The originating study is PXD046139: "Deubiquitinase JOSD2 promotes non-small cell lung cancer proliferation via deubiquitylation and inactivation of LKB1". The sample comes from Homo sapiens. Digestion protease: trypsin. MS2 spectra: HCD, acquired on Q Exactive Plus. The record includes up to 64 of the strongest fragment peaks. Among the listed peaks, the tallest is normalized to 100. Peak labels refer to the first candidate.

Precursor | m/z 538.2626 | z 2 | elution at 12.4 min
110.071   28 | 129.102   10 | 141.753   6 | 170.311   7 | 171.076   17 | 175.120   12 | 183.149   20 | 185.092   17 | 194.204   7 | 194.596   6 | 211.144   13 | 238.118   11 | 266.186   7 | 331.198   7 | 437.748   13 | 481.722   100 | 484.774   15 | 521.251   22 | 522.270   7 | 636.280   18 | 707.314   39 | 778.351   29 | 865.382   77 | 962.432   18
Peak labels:
175.120	y1 +R
521.251	y4 +MQS
636.280	y5 +D
707.314	y6 +A
778.351	y7 +A
865.382	y8 +S
962.432	y9 +P
481.722	y9 2+
211.144	b2 +LP
183.149	a2
185.092	int. PS
Leading candidate: LPSAADMQSR
P(correct): 0.99
Modified residues: none; Chemical formula: C43H74N14O16S; Monoisotopic mass: 1074.5128 Da; Precursor mass error: -2.0 ppm; Bond coverage: 7 of 9; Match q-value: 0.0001; Neutral mass: 1074.511 Da; Order not fixed by the main ion series: M7-S9